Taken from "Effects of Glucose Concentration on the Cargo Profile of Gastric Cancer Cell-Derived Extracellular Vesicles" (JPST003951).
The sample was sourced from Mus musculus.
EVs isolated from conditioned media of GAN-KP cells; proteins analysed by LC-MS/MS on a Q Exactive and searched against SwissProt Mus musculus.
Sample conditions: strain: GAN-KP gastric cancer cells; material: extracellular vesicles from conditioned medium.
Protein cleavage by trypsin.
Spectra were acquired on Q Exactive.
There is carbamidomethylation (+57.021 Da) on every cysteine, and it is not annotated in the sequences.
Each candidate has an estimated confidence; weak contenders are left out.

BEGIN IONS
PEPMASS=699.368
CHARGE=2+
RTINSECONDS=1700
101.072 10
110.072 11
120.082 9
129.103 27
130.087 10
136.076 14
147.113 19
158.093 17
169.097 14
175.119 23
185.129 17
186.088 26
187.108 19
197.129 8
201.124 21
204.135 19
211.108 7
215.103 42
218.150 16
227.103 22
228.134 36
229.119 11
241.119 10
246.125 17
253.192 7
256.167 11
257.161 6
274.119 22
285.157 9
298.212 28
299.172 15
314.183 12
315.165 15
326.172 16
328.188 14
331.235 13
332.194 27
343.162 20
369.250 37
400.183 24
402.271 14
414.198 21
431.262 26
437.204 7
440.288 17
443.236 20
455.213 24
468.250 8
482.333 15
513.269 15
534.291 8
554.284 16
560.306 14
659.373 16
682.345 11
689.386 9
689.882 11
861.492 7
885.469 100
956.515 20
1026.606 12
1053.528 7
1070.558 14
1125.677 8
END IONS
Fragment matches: y1 +K = 147.113, y2 +G = 204.135, y3 +Q = 332.194, y4 +V = 431.262, y5 +E = 560.306, y6 +V = 659.373, y8 +PE = 885.469, y8^2 = 443.236, y9 +A = 956.515, y10 +N = 1070.558, b2 +VD = 215.103, b3 +I = 328.188, b5 +NA = 513.269, y1-18 = 129.103, y1-17 = 130.087, y3-18 = 314.183, y3-17 = 315.165, y10-17 = 1053.528, a2 = 187.108, internal VQG = 285.157, internal INA = 299.172, internal PEV = 326.172, internal DIN = 343.162, internal DINA = 414.198, internal PEVE = 455.213, internal PEVEV = 554.284, internal PEVEVQ = 682.345, immonium Q = 101.072
Top candidate: VDINAPEVEVQGK - 99%
Theoretical neutral mass: 1396.7198 Da
Share of listed intensity explained: 52%
Bonds covered: 10 of 12
Protein: AHNAK nucleoprotein (Ahnak, E9Q616)
Position in protein: 3113-3125
Taxon: Mus musculus
Precursor neutral mass: 1396.721 Da